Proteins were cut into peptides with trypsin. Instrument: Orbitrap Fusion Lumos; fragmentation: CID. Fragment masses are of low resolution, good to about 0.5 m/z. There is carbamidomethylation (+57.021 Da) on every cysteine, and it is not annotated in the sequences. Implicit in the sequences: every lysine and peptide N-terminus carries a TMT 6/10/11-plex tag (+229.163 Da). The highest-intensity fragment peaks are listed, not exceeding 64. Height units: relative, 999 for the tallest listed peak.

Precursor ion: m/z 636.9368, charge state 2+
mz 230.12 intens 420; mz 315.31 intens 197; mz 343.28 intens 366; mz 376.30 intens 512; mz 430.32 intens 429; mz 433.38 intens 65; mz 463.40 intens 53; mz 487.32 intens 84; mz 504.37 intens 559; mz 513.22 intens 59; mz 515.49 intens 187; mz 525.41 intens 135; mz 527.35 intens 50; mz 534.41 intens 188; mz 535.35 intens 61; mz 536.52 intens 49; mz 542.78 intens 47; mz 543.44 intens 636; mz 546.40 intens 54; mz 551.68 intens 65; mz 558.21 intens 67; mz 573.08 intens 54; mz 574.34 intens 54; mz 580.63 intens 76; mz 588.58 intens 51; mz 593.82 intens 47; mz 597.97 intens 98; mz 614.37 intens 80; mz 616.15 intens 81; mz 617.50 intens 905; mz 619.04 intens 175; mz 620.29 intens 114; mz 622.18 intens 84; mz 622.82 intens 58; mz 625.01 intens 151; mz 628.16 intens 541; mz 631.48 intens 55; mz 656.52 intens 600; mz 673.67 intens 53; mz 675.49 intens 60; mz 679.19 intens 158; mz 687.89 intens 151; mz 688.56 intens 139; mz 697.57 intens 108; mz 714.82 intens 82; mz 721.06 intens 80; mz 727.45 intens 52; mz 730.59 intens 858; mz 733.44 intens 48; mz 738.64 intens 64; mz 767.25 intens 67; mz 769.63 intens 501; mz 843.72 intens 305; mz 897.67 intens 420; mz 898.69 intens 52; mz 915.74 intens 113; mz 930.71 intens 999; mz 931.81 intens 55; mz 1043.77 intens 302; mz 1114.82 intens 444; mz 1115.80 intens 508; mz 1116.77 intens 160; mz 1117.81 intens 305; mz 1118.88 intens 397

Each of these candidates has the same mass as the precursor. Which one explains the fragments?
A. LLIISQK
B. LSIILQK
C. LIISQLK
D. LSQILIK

B = LSIILQK. Match counts for b and y ions: 6 for A, 12 for B, 6 for C and 7 for D.

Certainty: very strong
Matched peaks: 315.31 -> a1; 343.28 -> b1; 376.30 -> y1; 430.32 -> b2; 487.32 -> y2-17; 504.37 -> y2; 515.49 -> a3; 525.41 -> b3-18; 543.44 -> b3; 617.50 -> y3; 628.16 -> precursor-18(2+); 656.52 -> b4; 730.59 -> y4; 769.63 -> b5; 843.72 -> y5; 897.67 -> b6; 898.69 -> b6 isotope; 930.71 -> y6; 931.81 -> y6 isotope